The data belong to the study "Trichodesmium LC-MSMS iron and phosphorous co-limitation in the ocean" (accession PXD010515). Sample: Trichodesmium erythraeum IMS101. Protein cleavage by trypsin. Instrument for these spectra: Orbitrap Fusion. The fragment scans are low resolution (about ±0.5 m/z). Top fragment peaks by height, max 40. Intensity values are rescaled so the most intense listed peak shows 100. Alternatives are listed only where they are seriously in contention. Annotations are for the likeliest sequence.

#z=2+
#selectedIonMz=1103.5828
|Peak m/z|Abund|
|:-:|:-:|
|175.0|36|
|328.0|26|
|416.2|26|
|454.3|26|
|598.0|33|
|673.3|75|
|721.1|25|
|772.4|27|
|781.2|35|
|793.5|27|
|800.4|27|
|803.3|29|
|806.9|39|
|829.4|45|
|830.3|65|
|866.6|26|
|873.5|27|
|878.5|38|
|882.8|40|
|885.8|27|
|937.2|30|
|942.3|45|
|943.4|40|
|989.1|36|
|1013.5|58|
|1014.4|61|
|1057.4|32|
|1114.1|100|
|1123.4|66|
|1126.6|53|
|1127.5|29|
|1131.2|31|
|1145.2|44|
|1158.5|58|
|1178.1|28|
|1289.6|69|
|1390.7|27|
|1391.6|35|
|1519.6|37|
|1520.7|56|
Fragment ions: y1 +R = 175.0 | y7 = 673.3 | y8 +V = 772.4 | y9 +G = 829.4 | y10 +L = 942.3 | y11 +A = 1013.5 | y12 +I = 1126.6 | y13 +Y = 1289.6 | y14 +T = 1390.7 | y15 +E = 1519.6 | y12 M+1 = 1127.5
Possible peptides:
#1 C(+57.02)LN(+0.98)GLKETYIALGVPATSAAR 55%
Neutral mass: 2205.151 Da